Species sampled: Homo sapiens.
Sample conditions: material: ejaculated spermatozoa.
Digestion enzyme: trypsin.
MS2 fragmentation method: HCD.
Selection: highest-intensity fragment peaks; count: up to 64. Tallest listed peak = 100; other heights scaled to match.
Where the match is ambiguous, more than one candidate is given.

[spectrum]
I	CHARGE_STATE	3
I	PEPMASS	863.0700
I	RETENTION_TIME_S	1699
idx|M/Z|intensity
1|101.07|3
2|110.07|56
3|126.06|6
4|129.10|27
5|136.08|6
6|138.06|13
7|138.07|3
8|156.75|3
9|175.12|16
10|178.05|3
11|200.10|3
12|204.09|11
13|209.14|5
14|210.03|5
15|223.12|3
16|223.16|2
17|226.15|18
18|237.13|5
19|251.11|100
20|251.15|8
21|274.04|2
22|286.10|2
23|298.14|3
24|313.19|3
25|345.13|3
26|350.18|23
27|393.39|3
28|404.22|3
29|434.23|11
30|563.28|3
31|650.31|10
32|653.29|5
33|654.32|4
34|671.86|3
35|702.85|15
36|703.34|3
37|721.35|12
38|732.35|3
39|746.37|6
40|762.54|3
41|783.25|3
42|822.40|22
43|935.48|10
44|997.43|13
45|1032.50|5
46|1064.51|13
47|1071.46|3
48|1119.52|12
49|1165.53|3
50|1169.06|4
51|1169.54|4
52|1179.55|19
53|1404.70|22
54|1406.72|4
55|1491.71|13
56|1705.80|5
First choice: (ac)-AHVSSETQDVSPKDELTASEASTR (90%)
Modified residues: acetylation on the N-terminus; Calculated monoisotopic mass: 2586.2045 Da; Error: -6.3 ppm; Backbone bonds with an ion: 18 of 23; Protein: Heat shock transcription factor, Y-linked (HSFY1, Q96LI6); Location: 2-25; Protein's organism: Homo sapiens; Observed mass: 2586.188 Da
Fragment matches:
mz,ion
175.12,y1
434.23,y4
563.28,y5
650.31,y6
721.35,y7
822.40,y8
935.48,y9
1064.51,y10
1179.55,y11
654.32,y12(2+)
1404.70,y13
702.85,y13(2+)
1491.71,y14
746.37,y14(2+)
1705.80,y16
1032.50,y19(2+)
1119.52,y21(2+)
1169.06,y22(2+)
251.11,b2
350.18,b3
653.29,b6
997.43,b9
703.34,y7-18
1165.53,b11-18
223.12,a2
209.14,internal HV-28
226.15,internal PK
237.13,internal HV
313.19,internal SPK
101.07,immonium Q
110.07,immonium H